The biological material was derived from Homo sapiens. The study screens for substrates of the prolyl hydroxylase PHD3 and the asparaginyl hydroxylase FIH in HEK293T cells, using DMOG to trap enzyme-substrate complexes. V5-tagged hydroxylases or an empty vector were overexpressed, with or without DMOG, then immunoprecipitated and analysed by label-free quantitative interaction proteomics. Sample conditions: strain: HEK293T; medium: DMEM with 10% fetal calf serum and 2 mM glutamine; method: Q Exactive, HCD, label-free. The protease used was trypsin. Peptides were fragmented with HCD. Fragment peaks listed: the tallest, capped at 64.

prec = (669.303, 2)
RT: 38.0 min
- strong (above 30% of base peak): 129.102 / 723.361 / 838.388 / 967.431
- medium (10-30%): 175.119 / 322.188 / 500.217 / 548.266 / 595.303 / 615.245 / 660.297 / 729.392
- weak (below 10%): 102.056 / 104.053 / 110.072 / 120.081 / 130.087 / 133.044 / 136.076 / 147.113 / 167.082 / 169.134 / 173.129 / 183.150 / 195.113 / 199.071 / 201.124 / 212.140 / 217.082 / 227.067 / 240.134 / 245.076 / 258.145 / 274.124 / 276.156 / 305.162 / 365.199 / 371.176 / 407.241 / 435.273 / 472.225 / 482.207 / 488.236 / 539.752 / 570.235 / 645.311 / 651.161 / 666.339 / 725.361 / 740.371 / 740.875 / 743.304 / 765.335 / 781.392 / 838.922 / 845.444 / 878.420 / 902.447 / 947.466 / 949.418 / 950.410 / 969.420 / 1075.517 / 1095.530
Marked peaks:
  175.119 y1 +R
  322.188 y2 +F
  435.273 y3 +L
  595.303 y4 +C(cam)
  666.339 y5 +A
  723.361 y6 +G
  838.388 y7 +D
  967.431 y8 +E
  1095.530 y9 +K
  548.266 y9^2
  371.176 b3 +(pyro)-QMK
  500.217 b4 +E
  615.245 b5 +D
  743.304 b7 +GA
  305.162 y2-17
  949.418 y8-18
  950.410 y8-17
  539.752 y9-17^2
  482.207 b4-18
  472.225 a4
  660.297 parent-18^2
  217.082 internal ED-28
  227.067 internal ED-18
  240.134 internal KE-18
  245.076 internal ED
  258.145 internal KE
  274.124 internal C(cam)L
  102.056 immonium E
  104.053 immonium M
  120.081 immonium F
  133.044 immonium C(cam)
Assignment: (pyro)-QMKEDGAC(cam)LFR, 99%
Modified residues: cyclisation to pyroglutamate on the N-terminus and carbamidomethylation on C8
Elemental formula: C56H88N16O18S2
Bond coverage: 9 of 10
Protein: OTU domain-containing protein 5 (OTUD5, Q96G74)
Location: 217-227
Protein's organism: Homo sapiens